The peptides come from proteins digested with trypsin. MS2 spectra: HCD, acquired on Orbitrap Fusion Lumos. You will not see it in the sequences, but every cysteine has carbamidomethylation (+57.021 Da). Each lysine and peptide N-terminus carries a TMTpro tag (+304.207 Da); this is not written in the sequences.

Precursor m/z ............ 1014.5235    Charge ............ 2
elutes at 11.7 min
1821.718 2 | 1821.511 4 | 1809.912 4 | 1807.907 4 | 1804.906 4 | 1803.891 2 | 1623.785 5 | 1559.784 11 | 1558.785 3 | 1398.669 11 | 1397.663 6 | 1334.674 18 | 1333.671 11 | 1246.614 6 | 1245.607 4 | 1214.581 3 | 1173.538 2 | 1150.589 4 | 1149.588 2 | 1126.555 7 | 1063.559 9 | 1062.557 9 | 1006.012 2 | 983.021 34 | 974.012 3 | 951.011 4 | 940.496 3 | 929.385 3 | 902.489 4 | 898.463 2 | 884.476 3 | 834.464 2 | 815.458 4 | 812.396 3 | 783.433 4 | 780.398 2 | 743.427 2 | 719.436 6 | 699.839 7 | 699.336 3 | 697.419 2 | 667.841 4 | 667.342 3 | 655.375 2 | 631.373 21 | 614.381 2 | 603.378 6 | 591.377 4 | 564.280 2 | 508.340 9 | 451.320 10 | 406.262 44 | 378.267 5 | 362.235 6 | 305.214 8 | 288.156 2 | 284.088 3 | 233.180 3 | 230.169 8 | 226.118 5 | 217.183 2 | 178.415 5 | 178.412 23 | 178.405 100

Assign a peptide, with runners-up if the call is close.
TPQPSSPMDQM(ox)GK, 0.99

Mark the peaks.
305.214: whole tag, 378.267: a1, 406.262: b1, 451.320: y1, 508.340: y2, 591.377: y3-CH4SO, 603.378: a3, 631.373: b3, 655.375: y3, 667.342: y10-CH4SO^2+, 667.841: y10-CH4SO^2+ isotope, 699.336: y10^2+, 719.436: y4-CH4SO, 783.433: y4, 815.458: b5, 834.464: y5-CH4SO, 884.476: b6-H2O, 898.463: y5, 902.489: b6, 1006.012: parent-NH3^2+, 1062.557: y7-CH4SO, 1063.559: y7-CH4SO isotope, 1126.555: y7, 1149.588: y8-CH4SO, 1245.607: b9, 1333.671: y10-CH4SO, 1397.663: y10, 1558.785: y12-CH4SO